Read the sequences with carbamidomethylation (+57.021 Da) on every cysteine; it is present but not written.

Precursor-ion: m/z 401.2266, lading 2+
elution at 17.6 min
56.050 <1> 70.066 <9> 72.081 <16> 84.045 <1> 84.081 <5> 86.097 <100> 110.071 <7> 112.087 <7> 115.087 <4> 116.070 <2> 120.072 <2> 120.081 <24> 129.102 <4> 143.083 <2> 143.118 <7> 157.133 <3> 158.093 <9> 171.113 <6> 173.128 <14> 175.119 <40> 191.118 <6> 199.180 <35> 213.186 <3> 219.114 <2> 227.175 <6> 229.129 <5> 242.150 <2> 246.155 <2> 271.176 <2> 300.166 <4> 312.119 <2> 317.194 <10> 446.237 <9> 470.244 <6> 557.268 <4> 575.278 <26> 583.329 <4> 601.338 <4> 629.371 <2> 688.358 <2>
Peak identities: y(1) +R (175.119); y(2) +A (246.155); y(3) +A (317.194); y(4) +E (446.237); y(5) +E (575.278); y(6) +I (688.358); b(2) +LI (227.175); y(1)-NH3 (158.093); y(2)-NH3 (229.129); y(3)-NH3 (300.166); y(5)-H2O (557.268); a(2) (199.180); int AA-CO (115.087); int AA (143.083); imm E-H2O (84.045); imm L/I (86.097); imm R-NH3 (112.087)
Suggested sequence: LIEEAAR [moderate, 80%] / ILEEAAR [very weak, 15%]
Observed mass: 800.439 Da

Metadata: Organism: Hyphomicrobium sp. MC8b. Sample conditions: strain: MC8b; material: cells; medium: mineral minimal medium; time: exponential phase; genome: PRJEB40967. The peptides result from digestion with trypsin. Note that the instrument was Q Exactive HF.